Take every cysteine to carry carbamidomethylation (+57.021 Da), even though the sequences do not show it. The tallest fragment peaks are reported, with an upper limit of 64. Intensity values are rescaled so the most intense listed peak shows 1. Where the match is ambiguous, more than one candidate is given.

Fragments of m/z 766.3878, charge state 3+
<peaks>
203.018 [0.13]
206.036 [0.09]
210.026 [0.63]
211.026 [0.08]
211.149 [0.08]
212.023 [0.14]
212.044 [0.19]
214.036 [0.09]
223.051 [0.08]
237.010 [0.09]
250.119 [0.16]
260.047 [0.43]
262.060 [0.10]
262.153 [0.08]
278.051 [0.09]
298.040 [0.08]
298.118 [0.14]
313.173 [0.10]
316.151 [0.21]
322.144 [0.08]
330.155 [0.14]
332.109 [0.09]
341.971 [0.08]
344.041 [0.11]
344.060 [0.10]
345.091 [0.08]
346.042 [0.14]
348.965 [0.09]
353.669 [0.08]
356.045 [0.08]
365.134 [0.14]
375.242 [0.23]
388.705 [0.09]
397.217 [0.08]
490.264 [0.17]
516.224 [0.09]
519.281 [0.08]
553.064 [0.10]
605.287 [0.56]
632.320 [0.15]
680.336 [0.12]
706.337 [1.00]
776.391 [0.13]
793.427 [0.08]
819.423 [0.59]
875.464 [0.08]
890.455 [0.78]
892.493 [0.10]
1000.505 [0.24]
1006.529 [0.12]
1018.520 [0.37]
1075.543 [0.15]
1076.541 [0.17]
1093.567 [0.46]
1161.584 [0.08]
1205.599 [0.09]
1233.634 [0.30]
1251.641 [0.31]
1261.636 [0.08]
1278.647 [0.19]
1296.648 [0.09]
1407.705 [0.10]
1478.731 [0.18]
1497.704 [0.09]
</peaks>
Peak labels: 262.153 -> y2, 375.242 -> y3, 490.264 -> y4, 605.287 -> y5, 706.337 -> y6, 353.669 -> y6^2, 819.423 -> y7, 890.455 -> y8, 1018.520 -> y9, 680.336 -> b6, 793.427 -> b7, 397.217 -> b7^2, 892.493 -> b8, 1006.529 -> b9, 1093.567 -> b10, 1407.705 -> b12, 1478.731 -> b13, 1000.505 -> y9-18, 776.391 -> b7-17, 388.705 -> b7-17^2, 875.464 -> b8-17, 1075.543 -> b10-18, 1076.541 -> b10-17, 1261.636 -> b11-18, 316.151 -> int. SDL, 332.109 -> int. TDD, 516.224 -> int. NSWQ
Proposed sequence: QSDLVHIVNSWQALTDDLSR
Probability correct: 99%
Next best: none
Mods: none
Molecular formula: C99H157N29O34
Calculated mass: 2296.1448 Da
Matched intensity: 55%
Cleavages seen: 13 of 19
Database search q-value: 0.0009
Source protein: Galactose-1-phosphate uridylyltransferase (GAL7, P08431)
Precursor neutral mass: 2296.142 Da

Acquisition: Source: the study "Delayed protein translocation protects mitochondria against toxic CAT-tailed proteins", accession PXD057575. Biological source: Saccharomyces cerevisiae. Recorded for this sample: material: cells; treatment: GFP-Trap pull-down of NS-mtGFP; medium: SLac-Ura with 0.5% galactose; time: 20 h growth; extract: on-bead tryptic digest. The proteins underwent trypsin digestion. Spectrometer: impact II. Charge deconvolution was applied to those fragments whose charge was readable.